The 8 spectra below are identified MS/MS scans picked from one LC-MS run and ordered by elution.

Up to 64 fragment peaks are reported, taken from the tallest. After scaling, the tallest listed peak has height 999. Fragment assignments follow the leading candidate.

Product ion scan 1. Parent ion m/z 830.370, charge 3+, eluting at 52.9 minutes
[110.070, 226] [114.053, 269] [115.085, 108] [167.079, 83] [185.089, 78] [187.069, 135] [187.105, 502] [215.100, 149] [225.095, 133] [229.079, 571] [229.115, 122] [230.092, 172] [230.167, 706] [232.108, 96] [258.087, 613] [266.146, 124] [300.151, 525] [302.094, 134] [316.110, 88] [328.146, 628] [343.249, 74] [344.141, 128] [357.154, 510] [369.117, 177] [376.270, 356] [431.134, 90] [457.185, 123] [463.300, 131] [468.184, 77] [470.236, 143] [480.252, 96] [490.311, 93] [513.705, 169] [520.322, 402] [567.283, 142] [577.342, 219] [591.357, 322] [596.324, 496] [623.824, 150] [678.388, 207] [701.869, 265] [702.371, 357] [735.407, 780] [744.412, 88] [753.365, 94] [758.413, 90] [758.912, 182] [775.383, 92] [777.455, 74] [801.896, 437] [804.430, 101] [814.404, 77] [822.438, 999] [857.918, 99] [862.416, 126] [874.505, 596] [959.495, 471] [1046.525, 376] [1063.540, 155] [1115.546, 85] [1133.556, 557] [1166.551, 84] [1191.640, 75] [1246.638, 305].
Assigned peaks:
* 376.270 = y1
* 463.300 = y2
* 520.322 = y3
* 591.357 = y4
* 678.388 = y5
* 735.407 = y6
* 822.438 = y7
* 959.495 = y8
* 480.252 = y8²⁺
* 1046.525 = y9
* 1133.556 = y10
* 567.283 = y10²⁺
* 1246.638 = y11
* 623.824 = y11²⁺
* 753.365 = y13²⁺
* 801.896 = y14²⁺
* 114.053 = b1
* 229.079 = b2
* 328.146 = b3
* 457.185 = b4
* 804.430 = y7-H2O
* 1115.546 = y10-H2O
* 300.151 = a3
* 187.069 = GE internal
* 187.105 = DV-CO internal
* 215.100 = DV internal
* 225.095 = SH internal
* 229.115 = VE internal
* 230.092 = PC[+57.0215]-CO internal
* 258.087 = PC[+57.0215] internal
* 302.094 = EDG internal
* 316.110 = GEE internal
* 344.141 = DVE internal
* 357.154 = PC[+57.0215]V internal
* 431.134 = EDGE internal
* 470.236 = PC[+57.0215]VL internal
* 110.070 = immonium H
* 230.167 = cleaved tag
Candidates: {"[+42.0106]-ADVEDGEEPC[+57.0215]VLSSHSGSAGSK[+229.1629]": 0.99}
Elemental formula: C98[13C]4H162N27[15N]O42S
Calculated mass: 2488.1227 Da
Backbone bonds with an ion: 17 of 21
From protein: RING-box protein 2 (Rnf7, Q9WTZ1)
Species: Mus musculus
Order not fixed by the main ion series: D5-E8, C10-V11

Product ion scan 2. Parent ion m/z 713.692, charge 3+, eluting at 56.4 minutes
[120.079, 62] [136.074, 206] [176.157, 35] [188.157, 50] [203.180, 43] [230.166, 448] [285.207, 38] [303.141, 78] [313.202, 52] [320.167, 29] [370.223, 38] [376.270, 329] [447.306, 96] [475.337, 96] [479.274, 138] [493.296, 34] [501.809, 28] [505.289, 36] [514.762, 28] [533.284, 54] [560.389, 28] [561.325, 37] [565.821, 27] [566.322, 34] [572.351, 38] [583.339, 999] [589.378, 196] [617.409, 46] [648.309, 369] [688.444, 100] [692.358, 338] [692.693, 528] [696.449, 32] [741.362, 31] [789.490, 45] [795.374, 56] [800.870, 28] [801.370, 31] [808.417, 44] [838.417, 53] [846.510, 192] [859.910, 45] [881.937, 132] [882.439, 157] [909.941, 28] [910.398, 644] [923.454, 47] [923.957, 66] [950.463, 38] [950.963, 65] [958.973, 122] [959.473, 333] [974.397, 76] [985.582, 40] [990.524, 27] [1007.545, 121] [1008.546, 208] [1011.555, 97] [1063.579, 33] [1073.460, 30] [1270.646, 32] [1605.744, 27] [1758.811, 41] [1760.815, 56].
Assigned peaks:
* 376.270 = y1
* 475.337 = y2
* 589.378 = y3
* 688.444 = y4
* 789.490 = y5
* 846.510 = y6
* 501.809 = y7²⁺
* 583.339 = y8²⁺
* 881.937 = y13²⁺
* 974.397 = b6
* 572.351 = y3-NH3
* 985.582 = y7-NH3
* 493.296 = y7-NH3²⁺
* 370.223 = b2-CH4SO
* 533.284 = b3-CH4SO
* 648.309 = b4-CH4SO
* 795.374 = b5-CH4SO
* 910.398 = b6-CH4SO
* 1073.460 = b7-CH4SO
* 692.358 = prec-CH4SO³⁺
* 120.079 = immonium F
* 136.074 = immonium Y
* 230.166 = cleaved tag
* 692.693 = prec-CH4SO³⁺ 13C
* 882.439 = y13²⁺ 13C
Candidates: {"[+229.1629]-M[+15.9949]GYDFDYRGTVNVK[+229.1629]": 0.99}
Elemental formula: C90[13C]8H149N21[15N]2O28S
Calculated mass: 2138.0872 Da
Backbone bonds with an ion: 9 of 13
From protein: Adenylate cyclase type 9 (Adcy9, P51830)
Species: Mus musculus
Order not fixed by the main ion series: G2-D6

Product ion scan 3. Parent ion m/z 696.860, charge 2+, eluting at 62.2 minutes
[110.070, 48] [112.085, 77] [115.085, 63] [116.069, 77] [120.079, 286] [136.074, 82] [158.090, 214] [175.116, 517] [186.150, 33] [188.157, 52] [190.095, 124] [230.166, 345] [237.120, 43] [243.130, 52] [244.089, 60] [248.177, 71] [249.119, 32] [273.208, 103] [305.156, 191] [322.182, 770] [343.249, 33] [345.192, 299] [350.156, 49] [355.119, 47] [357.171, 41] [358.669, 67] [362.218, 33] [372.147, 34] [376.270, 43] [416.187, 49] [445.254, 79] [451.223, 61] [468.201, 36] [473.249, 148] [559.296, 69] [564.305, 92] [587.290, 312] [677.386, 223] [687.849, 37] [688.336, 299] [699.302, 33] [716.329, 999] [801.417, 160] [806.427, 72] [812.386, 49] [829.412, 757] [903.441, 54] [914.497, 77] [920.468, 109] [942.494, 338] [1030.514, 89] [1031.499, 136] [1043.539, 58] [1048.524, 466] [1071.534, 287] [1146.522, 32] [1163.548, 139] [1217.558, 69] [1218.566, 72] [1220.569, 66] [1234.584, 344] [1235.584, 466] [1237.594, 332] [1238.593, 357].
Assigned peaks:
* 175.116 = y1
* 322.182 = y2
* 451.223 = y3
* 564.305 = y4
* 677.386 = y5
* 806.427 = y6
* 920.468 = y7
* 1048.524 = y8
* 345.192 = b1
* 473.249 = b2
* 587.290 = b3
* 716.329 = b4
* 829.412 = b5
* 942.494 = b6
* 1071.534 = b7
* 158.090 = y1-NH3
* 305.156 = y2-NH3
* 903.441 = y7-NH3
* 1030.514 = y8-H2O
* 1031.499 = y8-NH3
* 699.302 = b4-NH3
* 812.386 = b5-NH3
* 445.254 = a2
* 559.296 = a3
* 688.336 = a4
* 801.417 = a5
* 914.497 = a6
* 1043.539 = a7
* 687.849 = prec-H2O²⁺
* 243.130 = EL internal
* 244.089 = NE internal
* 357.171 = NEL internal
* 372.147 = QNE internal
* 112.085 = immonium R-NH3
* 120.079 = immonium F
* 230.166 = cleaved tag
Candidates: {"[+229.1629]-DQNELLEFR": 0.99}
Elemental formula: C58[13C]4H98N15[15N]O20
Calculated mass: 1391.7248 Da
Backbone bonds with an ion: 8 of 8
Order not fixed by the main ion series: none

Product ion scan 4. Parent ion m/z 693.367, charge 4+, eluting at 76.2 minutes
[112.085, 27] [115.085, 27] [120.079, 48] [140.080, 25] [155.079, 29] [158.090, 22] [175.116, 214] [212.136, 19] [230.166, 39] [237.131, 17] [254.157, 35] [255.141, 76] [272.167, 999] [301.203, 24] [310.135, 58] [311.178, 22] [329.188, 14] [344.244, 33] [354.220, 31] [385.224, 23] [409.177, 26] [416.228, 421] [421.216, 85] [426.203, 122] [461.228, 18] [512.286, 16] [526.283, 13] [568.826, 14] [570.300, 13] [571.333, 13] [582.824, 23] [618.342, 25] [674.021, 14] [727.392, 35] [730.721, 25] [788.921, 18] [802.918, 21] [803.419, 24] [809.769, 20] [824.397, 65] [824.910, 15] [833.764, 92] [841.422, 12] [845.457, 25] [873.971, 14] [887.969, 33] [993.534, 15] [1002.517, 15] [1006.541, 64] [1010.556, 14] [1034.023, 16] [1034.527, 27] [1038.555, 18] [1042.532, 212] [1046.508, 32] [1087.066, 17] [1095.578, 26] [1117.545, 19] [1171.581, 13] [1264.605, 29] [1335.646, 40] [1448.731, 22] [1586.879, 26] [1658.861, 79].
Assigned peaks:
* 175.116 = y1
* 272.167 = y2
* 301.203 = b1
* 416.228 = b2
* 570.300 = b4
* 841.422 = b6
* 421.216 = b6²⁺
* 526.283 = b8²⁺
* 582.824 = b9²⁺
* 618.342 = b10²⁺
* 727.392 = b12²⁺
* 674.021 = b17³⁺
* 1095.578 = b19²⁺
* 730.721 = b19³⁺
* 833.764 = b22³⁺
* 158.090 = y1-NH3
* 254.157 = y2-H2O
* 255.141 = y2-NH3
* 1046.508 = y10-H2O
* 824.397 = b6-NH3
* 461.228 = b7-NH3²⁺
* 1034.527 = b8-NH3
* 845.457 = b14-NH3²⁺
* 1087.066 = b19-NH3²⁺
* 155.079 = PG internal
* 310.135 = PPD internal
* 311.178 = PGR internal
* 426.203 = DPGR internal
* 112.085 = immonium R-NH3
* 120.079 = immonium F
* 230.166 = cleaved tag
Candidates: {"[+229.1629]-ADPGRDPLLAFAPRPSELGPPDPR": 0.99}
Elemental formula: C121[13C]4H197N34[15N]O36
Calculated mass: 2769.4765 Da
Backbone bonds with an ion: 12 of 23
From protein: Leucine zipper putative tumor suppressor 3 (Lzts3, A2AHG0)
Species: Mus musculus
Order not fixed by the main ion series: P3-G4, R5-D6, P7-L8, F11-A12, P13-E17, L18-G19, P20-D22

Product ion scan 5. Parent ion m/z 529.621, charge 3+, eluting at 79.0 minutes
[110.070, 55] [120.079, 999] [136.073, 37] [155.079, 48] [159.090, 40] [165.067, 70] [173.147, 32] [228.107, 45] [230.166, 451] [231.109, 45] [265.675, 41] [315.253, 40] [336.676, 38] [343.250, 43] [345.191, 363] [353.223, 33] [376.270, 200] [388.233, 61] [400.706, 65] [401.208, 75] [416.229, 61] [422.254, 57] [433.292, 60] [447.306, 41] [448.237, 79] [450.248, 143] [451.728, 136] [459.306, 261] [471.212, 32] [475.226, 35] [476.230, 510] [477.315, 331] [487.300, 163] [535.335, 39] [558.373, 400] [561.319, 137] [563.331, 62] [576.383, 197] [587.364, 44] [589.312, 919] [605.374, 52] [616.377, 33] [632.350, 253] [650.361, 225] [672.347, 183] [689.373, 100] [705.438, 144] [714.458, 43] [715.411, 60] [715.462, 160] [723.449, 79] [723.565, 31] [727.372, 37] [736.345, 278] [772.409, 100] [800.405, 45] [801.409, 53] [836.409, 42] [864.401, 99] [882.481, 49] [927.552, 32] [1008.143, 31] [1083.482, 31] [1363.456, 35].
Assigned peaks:
* 376.270 = y1
* 477.315 = y2
* 576.383 = y3
* 723.449 = y4
* 345.191 = b1
* 476.230 = b2
* 589.312 = b3
* 736.345 = b4
* 864.401 = b5
* 459.306 = y2-H2O
* 558.373 = y3-H2O
* 705.438 = y4-H2O
* 353.223 = y4-H2O²⁺
* 672.347 = b4-CH4SO
* 800.405 = b5-CH4SO
* 448.237 = a2
* 561.319 = a3
* 836.409 = a5
* 120.079 = immonium F
* 230.166 = cleaved tag
Candidates: {"[+229.1629]-DMLM[+15.9949]QFVTK[+229.1629]": 0.99}
Elemental formula: C65[13C]8H121N13[15N]2O19S2
Calculated mass: 1585.8614 Da
Backbone bonds with an ion: 8 of 8
From protein: Dynamin-1 (Dnm1, P39053)
Species: Mus musculus
Order not fixed by the main ion series: none

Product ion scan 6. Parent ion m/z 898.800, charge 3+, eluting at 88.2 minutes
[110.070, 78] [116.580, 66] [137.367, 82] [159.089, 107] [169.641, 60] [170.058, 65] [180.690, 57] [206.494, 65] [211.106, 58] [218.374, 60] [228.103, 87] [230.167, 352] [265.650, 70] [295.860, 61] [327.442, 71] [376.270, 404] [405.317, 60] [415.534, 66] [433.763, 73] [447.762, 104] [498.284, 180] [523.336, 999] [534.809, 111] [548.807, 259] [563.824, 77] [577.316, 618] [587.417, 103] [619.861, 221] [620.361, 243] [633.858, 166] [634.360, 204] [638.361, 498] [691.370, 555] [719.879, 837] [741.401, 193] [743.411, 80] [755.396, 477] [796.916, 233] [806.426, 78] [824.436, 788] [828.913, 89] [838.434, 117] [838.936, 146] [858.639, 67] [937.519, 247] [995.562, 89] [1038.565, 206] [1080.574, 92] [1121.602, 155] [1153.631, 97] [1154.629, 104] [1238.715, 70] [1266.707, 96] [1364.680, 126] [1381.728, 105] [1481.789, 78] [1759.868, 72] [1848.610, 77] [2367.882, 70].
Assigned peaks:
* 376.270 = y1
* 523.336 = y2
* 638.361 = y3
* 824.436 = y4
* 937.519 = y5
* 1038.565 = y6
* 587.417 = b1
* 447.762 = b3²⁺
* 995.562 = b4
* 498.284 = b4²⁺
* 548.807 = b5²⁺
* 1153.631 = b6
* 577.316 = b6²⁺
* 1266.707 = b7
* 633.858 = b7²⁺
* 1381.728 = b8
* 691.370 = b8²⁺
* 719.879 = b9²⁺
* 755.396 = b10²⁺
* 828.913 = b11²⁺
* 806.426 = y4-H2O
* 1121.602 = y7-CH4SO
* 1364.680 = y10-CH4SO
* 1238.715 = a7
* 159.089 = immonium W
* 230.167 = cleaved tag
* 634.360 = b7²⁺ 13C
* 1154.629 = b6 13C
Candidates: {"[+229.1629]-K[+229.1629]FC[+57.0215]TTGIDGAM[+15.9949]TIWDFK[+229.1629]": 0.99}
Elemental formula: C114[13C]12H195N24[15N]3O33S2
Calculated mass: 2693.4166 Da
Backbone bonds with an ion: 15 of 16
From protein: Actin-related protein 2/3 complex subunit 1A (Arpc1a, Q9R0Q6)
Species: Mus musculus
Order not fixed by the main ion series: F2-C3

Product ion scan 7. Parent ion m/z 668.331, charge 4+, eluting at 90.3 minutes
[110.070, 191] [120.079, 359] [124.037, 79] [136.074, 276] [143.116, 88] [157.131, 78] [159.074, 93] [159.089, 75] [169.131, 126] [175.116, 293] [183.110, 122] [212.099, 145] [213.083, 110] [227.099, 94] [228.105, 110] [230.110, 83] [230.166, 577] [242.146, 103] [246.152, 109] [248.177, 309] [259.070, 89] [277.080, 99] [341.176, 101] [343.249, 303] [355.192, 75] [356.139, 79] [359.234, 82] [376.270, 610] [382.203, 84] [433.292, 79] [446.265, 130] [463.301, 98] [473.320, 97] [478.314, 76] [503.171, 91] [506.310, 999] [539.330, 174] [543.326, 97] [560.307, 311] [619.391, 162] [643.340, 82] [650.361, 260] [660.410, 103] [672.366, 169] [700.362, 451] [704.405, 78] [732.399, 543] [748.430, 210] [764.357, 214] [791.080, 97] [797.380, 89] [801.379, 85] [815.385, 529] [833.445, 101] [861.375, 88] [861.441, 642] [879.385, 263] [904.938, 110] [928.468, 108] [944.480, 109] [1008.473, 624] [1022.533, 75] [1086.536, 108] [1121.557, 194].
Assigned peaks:
* 175.116 = y1
* 246.152 = y2
* 359.234 = y3
* 446.265 = y4
* 560.307 = y5
* 764.357 = y7
* 879.385 = y8
* 343.249 = b1
* 506.310 = b2
* 732.399 = b4
* 861.441 = b5
* 1008.473 = b6
* 1121.557 = b7
* 643.340 = y6-CH4SO
* 700.362 = y7-CH4SO
* 815.385 = y8-CH4SO
* 861.375 = y8-H2O
* 928.468 = y9-CH4SO
* 1086.536 = y11-CH4SO
* 944.480 = b6-CH4SO
* 478.314 = a2
* 704.405 = a4
* 833.445 = a5
* 159.074 = TG internal
* 212.099 = QT-H2O internal
* 227.099 = PE internal
* 230.110 = QT internal
* 242.146 = IQ internal
* 259.070 = EM[+15.9949]-H2O internal
* 277.080 = EM[+15.9949] internal
* 356.139 = PEE internal
* 503.171 = PEEM[+15.9949] internal
* 136.074 = immonium Y
* 230.166 = cleaved tag
Candidates: {"[+229.1629]-IYPEEM[+15.9949]IQTGISAIDGM[+15.9949]NSIAR": 0.99}
Elemental formula: C111[13C]4H189N28[15N]O39S2
Calculated mass: 2669.3243 Da
Backbone bonds with an ion: 13 of 21
From protein: V-type proton ATPase subunit B, brain isoform (Atp6v1b2, P62814)
Species: Mus musculus
Order not fixed by the main ion series: P3-E4, Q8-I14, G16-M17

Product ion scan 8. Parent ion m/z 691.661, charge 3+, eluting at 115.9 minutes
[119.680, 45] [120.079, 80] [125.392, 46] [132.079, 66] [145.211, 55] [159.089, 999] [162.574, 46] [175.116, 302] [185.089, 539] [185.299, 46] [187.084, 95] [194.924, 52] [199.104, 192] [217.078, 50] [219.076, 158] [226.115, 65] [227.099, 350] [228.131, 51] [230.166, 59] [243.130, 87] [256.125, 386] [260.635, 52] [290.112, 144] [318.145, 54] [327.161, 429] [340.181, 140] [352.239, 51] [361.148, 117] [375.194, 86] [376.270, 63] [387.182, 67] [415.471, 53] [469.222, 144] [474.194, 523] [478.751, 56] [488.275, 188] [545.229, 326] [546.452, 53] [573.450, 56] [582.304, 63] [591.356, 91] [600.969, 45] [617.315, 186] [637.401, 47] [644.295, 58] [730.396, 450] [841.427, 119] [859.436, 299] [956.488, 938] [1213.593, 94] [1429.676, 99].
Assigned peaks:
* 175.116 = y1
* 375.194 = y3
* 488.275 = y4
* 617.315 = y5
* 730.396 = y6
* 859.436 = y7
* 956.488 = y8
* 478.751 = y8²⁺
* 1213.593 = y10
* 1429.676 = y12
* 185.089 = b2
* 256.125 = b3
* 327.161 = b4
* 474.194 = b5
* 545.229 = b6
* 644.295 = b7
* 841.427 = y7-H2O
* 228.131 = a3
* 199.104 = PE-CO internal
* 217.078 = SE internal
* 219.076 = AM[+15.9949] internal
* 227.099 = PE internal
* 243.130 = EL internal
* 290.112 = AAM[+15.9949] internal
* 318.145 = M[+15.9949]AV internal
* 340.181 = PEL internal
* 361.148 = AAAM[+15.9949] internal
* 387.182 = AVSE internal
* 469.222 = PELE internal
* 582.304 = PELEL internal
* 159.089 = immonium W
Candidates: {"[+42.0106]-AAAAM[+15.9949]AVSEAWPELELAER": 0.99}
Elemental formula: C90H141N23O31S
Calculated mass: 2071.9885 Da
Backbone bonds with an ion: 14 of 18
From protein: Leucine-rich repeat-containing protein 47 (Lrrc47, Q505F5)
Species: Mus musculus
Order not fixed by the main ion series: A1-A2, S8-E9, A10-W11, A17-E18

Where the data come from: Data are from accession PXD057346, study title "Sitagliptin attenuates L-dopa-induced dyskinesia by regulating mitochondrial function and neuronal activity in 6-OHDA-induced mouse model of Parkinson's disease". The material is from Mus musculus. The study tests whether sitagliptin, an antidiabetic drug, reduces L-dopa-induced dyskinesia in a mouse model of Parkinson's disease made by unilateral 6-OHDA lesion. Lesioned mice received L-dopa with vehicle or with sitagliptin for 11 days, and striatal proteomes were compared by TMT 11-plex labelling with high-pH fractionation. The sample: run type: fraction series; material: striatum; mixed conditions: vehicle + L-dopa and sitagliptin + L-dopa; fraction: fraction 01. Digestion of the proteins employed trypsin. Instrument = Orbitrap Exploris 240; fragmentation = HCD.